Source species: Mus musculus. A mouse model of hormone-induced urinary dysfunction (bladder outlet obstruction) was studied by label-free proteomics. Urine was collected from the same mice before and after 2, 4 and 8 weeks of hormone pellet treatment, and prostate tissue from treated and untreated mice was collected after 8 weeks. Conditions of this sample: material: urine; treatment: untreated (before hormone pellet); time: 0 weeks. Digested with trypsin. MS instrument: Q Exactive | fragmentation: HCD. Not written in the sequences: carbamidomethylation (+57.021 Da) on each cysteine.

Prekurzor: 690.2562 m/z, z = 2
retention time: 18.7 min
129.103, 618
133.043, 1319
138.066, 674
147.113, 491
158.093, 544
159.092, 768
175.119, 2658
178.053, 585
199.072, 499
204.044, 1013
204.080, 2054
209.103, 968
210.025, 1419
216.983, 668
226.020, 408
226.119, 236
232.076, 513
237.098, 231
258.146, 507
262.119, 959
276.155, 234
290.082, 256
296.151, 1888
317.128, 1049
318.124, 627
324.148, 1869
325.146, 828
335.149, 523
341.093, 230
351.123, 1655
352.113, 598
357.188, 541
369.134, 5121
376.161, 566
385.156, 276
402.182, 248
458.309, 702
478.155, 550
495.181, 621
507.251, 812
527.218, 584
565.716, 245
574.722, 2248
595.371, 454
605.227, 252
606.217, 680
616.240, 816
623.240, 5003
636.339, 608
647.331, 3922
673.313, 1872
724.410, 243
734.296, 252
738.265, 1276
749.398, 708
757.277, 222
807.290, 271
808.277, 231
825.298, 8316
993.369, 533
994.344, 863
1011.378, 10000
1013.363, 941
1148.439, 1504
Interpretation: CAHWSDQCCR
Match probability: 0.99
Mass error: +1.0 ppm
Bonds covered: 8 of 9
Source protein: Uromodulin (Umod, Q91X17)
Protein positions: 249-258
Protein's organism: Mus musculus
Precursor neutral mass: 1378.498 Da
Peptide ends: one end was not made by the enzyme
Assigned peaks: [(1011.38, "y7"), (825.30, "y6"), (369.13, "b3"), (623.24, "y4"), (175.12, "y1"), (574.72, "y8^2"), (204.08, "a2"), (296.15, "int. HW-CO"), (324.15, "int. HW"), (351.12, "b3-H2O"), (1148.44, "y8"), (133.04, "a1"), (738.27, "y5"), (209.10, "int. AH"), (994.34, "y7-NH3"), (159.09, "immonium W"), (606.22, "y4-NH3"), (318.12, "y2-NH3"), (495.18, "y3"), (478.16, "y3-NH3"), (158.09, "y1-NH3"), (993.37, "y7-H2O"), (335.15, "y2"), (232.08, "b2"), (807.29, "y6-H2O"), (605.23, "y4-H2O"), (565.72, "y8-H2O^2"), (808.28, "y6-NH3"), (757.28, "b6")]